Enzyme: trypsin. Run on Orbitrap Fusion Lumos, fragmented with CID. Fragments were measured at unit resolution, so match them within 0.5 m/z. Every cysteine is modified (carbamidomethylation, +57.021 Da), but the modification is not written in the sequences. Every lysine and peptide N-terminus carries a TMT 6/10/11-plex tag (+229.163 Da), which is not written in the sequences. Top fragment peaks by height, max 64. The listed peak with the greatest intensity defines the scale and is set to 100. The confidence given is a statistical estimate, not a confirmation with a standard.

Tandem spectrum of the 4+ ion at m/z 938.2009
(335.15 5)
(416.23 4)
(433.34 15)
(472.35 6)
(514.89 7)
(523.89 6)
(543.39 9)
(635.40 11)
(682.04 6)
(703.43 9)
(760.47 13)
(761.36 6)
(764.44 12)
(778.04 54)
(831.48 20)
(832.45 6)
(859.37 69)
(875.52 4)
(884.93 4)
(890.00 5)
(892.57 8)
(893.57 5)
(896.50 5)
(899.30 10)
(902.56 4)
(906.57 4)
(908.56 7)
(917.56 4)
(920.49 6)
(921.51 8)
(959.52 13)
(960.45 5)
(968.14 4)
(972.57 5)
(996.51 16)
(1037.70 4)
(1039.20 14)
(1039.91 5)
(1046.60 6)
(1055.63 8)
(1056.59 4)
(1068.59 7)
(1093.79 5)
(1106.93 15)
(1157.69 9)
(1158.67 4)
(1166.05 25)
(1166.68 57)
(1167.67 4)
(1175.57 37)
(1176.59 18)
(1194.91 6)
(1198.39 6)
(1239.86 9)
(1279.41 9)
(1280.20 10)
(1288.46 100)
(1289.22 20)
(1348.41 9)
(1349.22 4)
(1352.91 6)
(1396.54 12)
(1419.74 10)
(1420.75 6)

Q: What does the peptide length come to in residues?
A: Number of residues: 29.

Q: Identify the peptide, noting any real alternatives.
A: EIACGAQSEPFPCMTPRPEGLHYQESDGK
Certainty: very strong
Not ruled out: nothing close

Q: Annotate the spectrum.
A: 433.34 [y2]; 472.35 [b2]; 543.39 [b3]; 635.40 [y4]; 682.04 [y10(2+)]; 703.43 [b4]; 760.47 [b5]; 761.36 [b5+i]; 764.44 [y5]; 778.04 [y18(3+)]; 831.48 [b6]; 832.45 [b6+i]; 859.37 [y20(3+)]; 875.52 [y6-17]; 892.57 [y6]; 893.57 [y6+i]; 899.30 [b22(3+)]; 921.51 [y14(2+)]; 959.52 [b7]; 960.45 [b7+i]; 996.51 [b24(3+)]; 1039.20 [b25(3+)]; 1046.60 [b8]; 1055.63 [y7]; 1056.59 [y7+i]; 1106.93 [b27(3+)]; 1166.05 [y18(2+)]; 1175.57 [b9]; 1176.59 [b9+i]; 1239.86 [y19(2+)]; 1279.41 [y20-18(2+) or b21(2+)]; 1288.46 [y20(2+)]; 1348.41 [b22(2+)]; 1352.91 [y21(2+)]; 1396.54 [y22(2+)]; 1419.74 [b11]

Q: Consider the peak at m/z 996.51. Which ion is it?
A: At m/z 996.51: b24(3+), corresponding to the first 24 residues (EIACGAQSEPFPCMTPRPEGLHYQ), charge 3+.

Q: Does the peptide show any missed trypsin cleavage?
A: None.